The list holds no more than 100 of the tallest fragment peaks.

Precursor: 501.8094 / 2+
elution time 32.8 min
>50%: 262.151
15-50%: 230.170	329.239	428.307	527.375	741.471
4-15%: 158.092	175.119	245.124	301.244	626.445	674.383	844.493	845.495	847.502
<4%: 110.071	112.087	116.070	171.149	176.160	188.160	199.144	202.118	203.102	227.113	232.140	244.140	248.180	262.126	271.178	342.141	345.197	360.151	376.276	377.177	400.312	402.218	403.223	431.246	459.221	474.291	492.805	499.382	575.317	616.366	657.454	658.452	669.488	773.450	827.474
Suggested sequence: (tmt)-VVVVDSR
Match confidence: 0.99
PTMs: a TMT 6/10/11-plex tag on the N-terminus
Molecular formula: C41[13C]4H80N11[15N]O13
Theoretical neutral mass: 1001.6072 Da
Precursor error: -3.0 ppm
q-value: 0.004
Order not fixed by the main ion series: none
Peak identities: 175.119: y1, 262.151: y2, 377.177: y3, 575.317: y5, 674.383: y6, 329.239: b1, 428.307: b2, 527.375: b3, 626.445: b4, 741.471: b5, 158.092: y1-NH3, 244.140: y2-H2O, 245.124: y2-NH3, 360.151: y3-NH3, 459.221: y4-NH3, 301.244: a1, 400.312: a2, 499.382: a3, 492.805: p-H2O(2+), 171.149: internal VV-CO, 199.144: internal VV, 112.087: R-NH3 immonium, 230.170: whole tag

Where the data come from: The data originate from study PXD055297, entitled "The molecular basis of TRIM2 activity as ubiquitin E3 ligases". The study's record names Homo sapiens and Mus musculus. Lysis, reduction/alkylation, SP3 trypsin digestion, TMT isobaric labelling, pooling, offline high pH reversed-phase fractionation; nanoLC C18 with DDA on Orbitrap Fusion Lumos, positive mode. Experimental condition: method: TMT isobaric labelling, high pH reversed-phase fractionation, nanoLC-MS/MS DDA; fraction: fraction 10. Enzyme used for proteolysis: trypsin. Fragmentation technique: HCD.